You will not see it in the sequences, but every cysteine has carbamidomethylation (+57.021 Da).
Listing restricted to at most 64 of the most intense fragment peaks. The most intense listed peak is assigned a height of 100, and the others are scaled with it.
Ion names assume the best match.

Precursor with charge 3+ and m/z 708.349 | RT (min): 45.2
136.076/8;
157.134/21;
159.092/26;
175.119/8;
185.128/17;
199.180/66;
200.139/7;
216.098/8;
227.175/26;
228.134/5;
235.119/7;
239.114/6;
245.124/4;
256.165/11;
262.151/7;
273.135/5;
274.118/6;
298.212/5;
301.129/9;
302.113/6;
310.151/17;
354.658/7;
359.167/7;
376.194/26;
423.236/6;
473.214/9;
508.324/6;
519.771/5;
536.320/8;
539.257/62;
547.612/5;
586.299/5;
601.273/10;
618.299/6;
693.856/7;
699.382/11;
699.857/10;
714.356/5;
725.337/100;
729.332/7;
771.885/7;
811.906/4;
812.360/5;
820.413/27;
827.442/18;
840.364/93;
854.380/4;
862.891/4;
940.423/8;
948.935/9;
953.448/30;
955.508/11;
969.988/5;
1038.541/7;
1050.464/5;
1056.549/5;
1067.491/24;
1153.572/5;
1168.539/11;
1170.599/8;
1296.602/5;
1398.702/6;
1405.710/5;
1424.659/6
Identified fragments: 175.119 = y1 +R, 262.151 = y2 +S, 376.194 = y3 +N, 539.257 = y4 +Y, 725.337 = y5 +W, 840.364 = y6 +D, 953.448 = y7 +L, 1067.491 = y8 +N, 1168.539 = y9 +T, 1296.602 = y10 +Q, 1424.659 = y11 +Q, 862.891 = y13++ +HY, 948.935 = y15++ +AT, 227.175 = b2 +LL, 298.212 = b3 +A, 536.320 = b5 +TH, 699.382 = b6 +Y, 827.442 = b7 +Q, 955.508 = b8 +Q, 1056.549 = b9 +T, 1170.599 = b10 +N, 1398.702 = b12 +LD, 699.857 = b12++, 245.124 = y2-NH3, 359.167 = y3-NH3, 354.658 = y5-NH3++, 1050.464 = y8-NH3, 854.380 = y13-NH3++, 940.423 = y15-NH3++, 1038.541 = b9-H2O, 519.771 = b9-H2O++, 1153.572 = b10-NH3, 199.180 = a2, 508.324 = a5, 157.134 = int(LA-CO), 185.128 = int(LA), 200.139 = int(NL-CO), 216.098 = int(TN), 228.134 = int(NL), 239.114 = int(TH), 273.135 = int(HY-CO), 274.118 = int(DW-CO), 301.129 = int(HY), 302.113 = int(DW), 310.151 = int(ATH), 423.236 = int(LATH), 473.214 = int(ATHY), 136.076 = Imm-Y, 159.092 = Imm-W
Putative peptide: LLATHYQQTNLDWYNSR 99%
Modifications: none
Explained intensity: 87%
Taxon: Escherichia coli
Neutral mass: 2122.025 Da

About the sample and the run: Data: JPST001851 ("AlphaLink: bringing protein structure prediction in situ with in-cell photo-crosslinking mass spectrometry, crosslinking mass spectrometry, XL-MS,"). The biological material was derived from Escherichia coli. Photo-leucine labelled E. coli UV-crosslinked in cells; membrane enrichment, SDS-PAGE in-gel trypsin digestion, SCX then SEC fractionation; C18 nanoLC on Orbitrap Fusion Lumos, DDA, decision-tree HCD, Orbitrap MS2. Sample conditions: run type: fraction series; strain: K12; material: cells; treatment: photo-leucine labelling and in-cell UV crosslinking; dose: 0.75 mM photo-leucine; time: 22 h growth; medium: M9 minimal medium with 0.2% glucose; extract: membrane fraction, crosslinked peptides enriched by SCX and SEC; fraction: SCX20_SEC10. Enzyme used for proteolysis: trypsin. The instrument was Orbitrap Fusion Lumos.